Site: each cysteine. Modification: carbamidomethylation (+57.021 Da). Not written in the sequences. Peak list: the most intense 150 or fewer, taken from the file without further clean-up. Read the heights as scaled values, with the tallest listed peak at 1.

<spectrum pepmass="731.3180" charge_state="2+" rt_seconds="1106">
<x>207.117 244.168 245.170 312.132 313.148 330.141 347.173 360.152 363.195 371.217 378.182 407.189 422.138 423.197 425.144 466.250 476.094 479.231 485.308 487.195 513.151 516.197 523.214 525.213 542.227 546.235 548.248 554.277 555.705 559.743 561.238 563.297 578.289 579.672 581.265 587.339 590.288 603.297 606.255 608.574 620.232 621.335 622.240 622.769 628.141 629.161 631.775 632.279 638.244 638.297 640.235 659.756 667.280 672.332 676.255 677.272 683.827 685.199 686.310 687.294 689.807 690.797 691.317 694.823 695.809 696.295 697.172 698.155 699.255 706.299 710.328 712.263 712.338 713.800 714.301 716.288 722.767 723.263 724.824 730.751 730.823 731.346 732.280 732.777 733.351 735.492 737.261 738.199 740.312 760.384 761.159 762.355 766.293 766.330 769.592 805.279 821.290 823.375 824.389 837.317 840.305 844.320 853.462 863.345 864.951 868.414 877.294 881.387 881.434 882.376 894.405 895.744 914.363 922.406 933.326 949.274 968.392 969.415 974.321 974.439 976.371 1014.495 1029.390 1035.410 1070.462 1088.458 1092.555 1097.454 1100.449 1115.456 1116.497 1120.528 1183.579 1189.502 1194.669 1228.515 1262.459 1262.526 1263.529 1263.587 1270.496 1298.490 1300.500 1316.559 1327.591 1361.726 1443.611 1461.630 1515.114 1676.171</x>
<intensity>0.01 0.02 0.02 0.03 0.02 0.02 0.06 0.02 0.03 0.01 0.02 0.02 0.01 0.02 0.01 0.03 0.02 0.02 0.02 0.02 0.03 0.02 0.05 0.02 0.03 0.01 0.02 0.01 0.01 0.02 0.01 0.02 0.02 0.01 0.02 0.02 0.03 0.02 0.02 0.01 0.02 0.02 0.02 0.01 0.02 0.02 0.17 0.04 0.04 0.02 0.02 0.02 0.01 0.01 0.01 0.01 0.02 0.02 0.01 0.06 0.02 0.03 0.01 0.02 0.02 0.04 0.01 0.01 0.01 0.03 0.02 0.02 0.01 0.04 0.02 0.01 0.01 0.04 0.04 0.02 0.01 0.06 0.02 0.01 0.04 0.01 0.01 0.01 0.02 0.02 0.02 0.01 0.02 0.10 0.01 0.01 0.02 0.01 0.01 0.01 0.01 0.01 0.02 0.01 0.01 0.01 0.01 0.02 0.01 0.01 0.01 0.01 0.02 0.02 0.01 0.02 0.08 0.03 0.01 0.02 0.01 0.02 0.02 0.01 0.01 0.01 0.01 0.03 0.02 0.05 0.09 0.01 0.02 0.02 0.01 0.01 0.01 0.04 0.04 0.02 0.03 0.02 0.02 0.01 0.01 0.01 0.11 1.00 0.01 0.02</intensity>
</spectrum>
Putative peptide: AQFFSDKDECSK [very high]
Calculated mass: 1460.6242 Da; Precursor mass error: -1.9 ppm; Matched intensity: 46%; Bonds covered: 8 of 11; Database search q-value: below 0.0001; Measured neutral mass: 1460.621 Da
Assigned peaks: b3-NH3 = 330.141; b3 = 347.173; int. QFF = 423.197; y4 = 523.214; b5 = 581.265; y5-H2O = 620.232; y10-H2O++ = 622.769; y10++ = 631.775; y10++ M+1 = 632.279; y5 = 638.244; y11-NH3++ = 687.294; y11++ = 695.809; b6 = 696.295; y6 = 766.330; b7 = 824.389; y7-H2O = 863.345; b8-NH3 = 922.406; y8 = 968.392; y9-H2O = 1097.454; y9 = 1115.456; y10 = 1262.526; y10 M+1 = 1263.529; b11-NH3 = 1298.490; precursor = 1461.630

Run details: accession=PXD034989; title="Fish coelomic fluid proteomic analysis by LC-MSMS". Proteins were subjected to digestion with trypsin. Acquisition was done on timsTOF Pro.